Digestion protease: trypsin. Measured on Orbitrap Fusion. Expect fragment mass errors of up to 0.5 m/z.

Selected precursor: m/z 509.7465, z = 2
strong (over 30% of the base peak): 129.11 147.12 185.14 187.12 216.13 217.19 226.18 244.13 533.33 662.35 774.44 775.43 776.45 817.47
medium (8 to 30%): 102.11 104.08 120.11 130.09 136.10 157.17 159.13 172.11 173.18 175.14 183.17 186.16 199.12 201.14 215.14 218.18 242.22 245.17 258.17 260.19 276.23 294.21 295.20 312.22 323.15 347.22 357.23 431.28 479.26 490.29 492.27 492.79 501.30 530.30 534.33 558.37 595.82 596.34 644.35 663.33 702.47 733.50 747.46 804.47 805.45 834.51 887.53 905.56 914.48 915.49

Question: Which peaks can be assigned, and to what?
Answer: 147.12 is y1, 276.23 is y2, 347.22 is y3, 533.33 is y4, 662.35 is y5, 775.43 is y6, 244.13 is b2, 357.23 is b3, 129.11 is y1-H2O, 226.18 is b2-H2O, 216.13 is a2, 258.17 is y2-H2O or y4-H2O++, 644.35 is y5-H2O or a5, 159.13 is Imm-W, 534.33 is y4 isotope, 663.33 is y5 isotope, 776.45 is y6 isotope

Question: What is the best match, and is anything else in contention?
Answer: NEIEWAEK (0.99)